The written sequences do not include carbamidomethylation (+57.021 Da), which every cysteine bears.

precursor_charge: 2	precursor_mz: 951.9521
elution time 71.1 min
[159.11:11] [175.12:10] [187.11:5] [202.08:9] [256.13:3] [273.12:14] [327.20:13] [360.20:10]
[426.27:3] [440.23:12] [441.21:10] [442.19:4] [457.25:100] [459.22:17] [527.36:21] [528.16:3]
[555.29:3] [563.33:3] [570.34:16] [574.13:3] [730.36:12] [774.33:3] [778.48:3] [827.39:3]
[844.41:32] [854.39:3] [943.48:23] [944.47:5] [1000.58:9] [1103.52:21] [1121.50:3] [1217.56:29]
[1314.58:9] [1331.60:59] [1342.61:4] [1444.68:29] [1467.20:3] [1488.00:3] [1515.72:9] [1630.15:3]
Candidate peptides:
- SVSNALNNCVNCLPGQR | 0.99
Modified residues: only the fixed ones; Calculated mass: 1901.8836 Da; Cleavages seen: 13 of 16; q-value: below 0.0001; Protein: TLN (MEDL_3174, A0A8S3Q0V7); Residues whose order the peaks leave open: S1-V2, S3-N4, G15-Q16
Peaks accounted for:
175.12: y1 +R
360.20: y3 +GQ
457.25: y4 +P
570.34: y5 +L
730.36: y6 +C
844.41: y7 +N
943.48: y8 +V
1103.52: y9 +C
1217.56: y10 +N
1331.60: y11 +N
1444.68: y12 +L
1515.72: y13 +A
187.11: b2 +SV
459.22: b5 +SNA
440.23: y4-NH3
827.39: y7-NH3
1314.58: y11-NH3
256.13: b3-H2O
441.21: b5-H2O
442.19: b5-NH3
159.11: a2
202.08: int. SN
273.12: int. SNA

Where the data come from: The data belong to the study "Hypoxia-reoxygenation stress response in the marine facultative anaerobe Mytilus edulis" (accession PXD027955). The sample was sourced from Mytilus edulis. The sample: material: digestive gland mitochondria; extract: phosphoprotein enrichment; treatment: normoxic control. The sample was digested using trypsin. Instrument of acquisition: Q Exactive.